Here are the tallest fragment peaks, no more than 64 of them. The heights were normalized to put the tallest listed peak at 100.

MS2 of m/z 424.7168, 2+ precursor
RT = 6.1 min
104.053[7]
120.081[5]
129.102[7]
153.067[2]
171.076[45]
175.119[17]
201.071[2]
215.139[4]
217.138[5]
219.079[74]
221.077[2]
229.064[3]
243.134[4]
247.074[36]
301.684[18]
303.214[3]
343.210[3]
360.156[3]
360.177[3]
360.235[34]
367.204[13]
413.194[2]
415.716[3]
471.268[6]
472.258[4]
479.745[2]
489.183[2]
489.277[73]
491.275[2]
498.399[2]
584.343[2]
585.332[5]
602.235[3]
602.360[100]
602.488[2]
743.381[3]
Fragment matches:
y1 +R	175.119
y2 +K	303.214
y3 +G	360.235
y4 +E	489.277
y5 +L	602.360
y5^2	301.684
y6^2 +M	367.204
b2 +DM	247.074
b3 +L	360.156
y3-NH3	343.210
y4-H2O	471.268
y5-NH3	585.332
b2-H2O	229.064
a2	219.079
precursor-H2O^2	415.716
internal LE-CO	215.139
internal LE	243.134
imm. M	104.053
Possible sequences:
1. DMLEGKR [99%]
Modified residues: none | Mass error: -3.7 ppm | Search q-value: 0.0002 | Species: Eubacterium maltosivorans | Measured neutral mass: 847.419 Da | Residues the ladder does not order: none

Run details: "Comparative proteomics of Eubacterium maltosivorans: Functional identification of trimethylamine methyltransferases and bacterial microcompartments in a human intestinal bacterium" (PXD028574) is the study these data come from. The sample was sourced from Eubacterium maltosivorans. The sample: material: cells; medium: basal medium with 2.5 g/L peptone and 2.5 g/L yeast extract; time: late exponential phase. Proteolysis was carried out with trypsin. Acquisition: HCD on Orbitrap Exploris 480.